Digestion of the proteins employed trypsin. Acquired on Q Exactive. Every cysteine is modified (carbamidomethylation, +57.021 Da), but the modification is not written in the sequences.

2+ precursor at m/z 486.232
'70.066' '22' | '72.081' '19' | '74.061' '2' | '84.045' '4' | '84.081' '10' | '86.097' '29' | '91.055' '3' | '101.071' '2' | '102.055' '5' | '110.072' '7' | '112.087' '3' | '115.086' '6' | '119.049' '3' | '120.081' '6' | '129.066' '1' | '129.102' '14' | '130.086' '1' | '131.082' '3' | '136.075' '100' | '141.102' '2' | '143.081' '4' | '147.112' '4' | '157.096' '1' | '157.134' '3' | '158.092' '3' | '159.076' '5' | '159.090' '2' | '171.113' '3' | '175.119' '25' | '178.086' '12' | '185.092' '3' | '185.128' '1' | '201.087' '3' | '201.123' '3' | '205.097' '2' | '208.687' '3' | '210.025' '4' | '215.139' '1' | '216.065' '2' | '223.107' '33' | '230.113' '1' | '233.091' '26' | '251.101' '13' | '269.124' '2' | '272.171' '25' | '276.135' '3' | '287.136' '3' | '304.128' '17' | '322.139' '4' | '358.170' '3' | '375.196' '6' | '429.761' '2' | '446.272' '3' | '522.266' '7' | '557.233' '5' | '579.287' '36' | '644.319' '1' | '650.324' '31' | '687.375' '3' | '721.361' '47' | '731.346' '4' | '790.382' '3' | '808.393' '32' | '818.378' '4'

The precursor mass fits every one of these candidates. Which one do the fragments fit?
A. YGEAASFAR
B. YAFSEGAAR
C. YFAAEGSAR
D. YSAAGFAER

D. How many b and y ions match? 2 for A, 2 for B, 2 for C and 9 for D.

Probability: 0.99
What each peak is:
136.075 Y immonium
721.361 y7
579.287 y5
223.107 a2
808.393 y8
650.324 y6
233.091 b2-H2O
175.119 y1
304.128 b3-H2O
251.101 b2
522.266 y4
375.196 y3
120.081 F immonium
115.086 int. AA-CO
102.055 E immonium
159.076 int. SA
143.081 int. AA
84.045 E-H2O immonium
322.139 b3
790.382 y8-H2O
131.082 int. SA-CO
158.092 y1-NH3
287.136 y2-NH3
358.170 y3-NH3
276.135 int. AGF
201.087 int. AE
112.087 R-NH3 immonium
205.097 int. GF
101.071 int. AG-CO
230.113 int. SAA
129.066 int. AG